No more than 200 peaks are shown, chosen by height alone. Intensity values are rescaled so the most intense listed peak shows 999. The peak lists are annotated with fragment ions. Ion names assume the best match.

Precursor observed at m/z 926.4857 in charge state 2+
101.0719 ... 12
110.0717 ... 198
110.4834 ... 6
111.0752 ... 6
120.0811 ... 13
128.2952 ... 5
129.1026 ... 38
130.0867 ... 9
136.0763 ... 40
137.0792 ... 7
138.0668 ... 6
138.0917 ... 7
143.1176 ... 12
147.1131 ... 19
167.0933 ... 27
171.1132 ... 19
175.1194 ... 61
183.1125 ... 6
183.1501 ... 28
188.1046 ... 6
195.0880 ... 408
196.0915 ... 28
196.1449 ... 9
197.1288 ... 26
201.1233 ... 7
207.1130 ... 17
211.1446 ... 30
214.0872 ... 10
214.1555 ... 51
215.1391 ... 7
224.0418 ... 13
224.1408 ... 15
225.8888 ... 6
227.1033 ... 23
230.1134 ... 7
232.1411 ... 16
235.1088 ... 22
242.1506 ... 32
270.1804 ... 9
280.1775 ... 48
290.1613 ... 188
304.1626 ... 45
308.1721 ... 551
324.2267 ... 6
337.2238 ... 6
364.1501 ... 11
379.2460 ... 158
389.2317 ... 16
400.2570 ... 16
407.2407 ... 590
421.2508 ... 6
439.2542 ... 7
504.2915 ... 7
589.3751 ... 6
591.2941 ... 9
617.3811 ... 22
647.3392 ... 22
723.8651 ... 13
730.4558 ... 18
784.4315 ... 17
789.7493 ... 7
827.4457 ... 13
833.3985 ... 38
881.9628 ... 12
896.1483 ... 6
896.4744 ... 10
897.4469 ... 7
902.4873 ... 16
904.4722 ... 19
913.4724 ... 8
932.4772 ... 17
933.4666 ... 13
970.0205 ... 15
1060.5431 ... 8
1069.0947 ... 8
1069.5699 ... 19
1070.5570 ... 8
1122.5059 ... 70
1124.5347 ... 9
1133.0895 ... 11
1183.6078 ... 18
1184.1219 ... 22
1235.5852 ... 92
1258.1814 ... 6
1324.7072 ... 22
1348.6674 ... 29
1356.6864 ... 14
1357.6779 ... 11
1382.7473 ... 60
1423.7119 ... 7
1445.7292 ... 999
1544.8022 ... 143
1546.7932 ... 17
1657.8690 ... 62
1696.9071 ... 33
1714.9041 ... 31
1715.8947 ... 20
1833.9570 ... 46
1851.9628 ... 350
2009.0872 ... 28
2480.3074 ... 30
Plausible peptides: none found
Neutral mass: 1850.957 Da

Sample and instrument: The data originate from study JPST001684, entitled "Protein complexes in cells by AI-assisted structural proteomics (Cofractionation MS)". Sample origin: Bacillus subtilis subsp. subtilis str. 168. B. subtilis 168 cells crosslinked in cell with DSSO or untreated, lysed, native size-exclusion co-fractionation, trypsin digestion, C18 cleanup; label-free LC-MS/MS on Q Exactive HF with Ultimate 3000, 90 min gradient; MaxQuant peak lists. Conditions of this sample: strain: 168. enzyme=trypsin.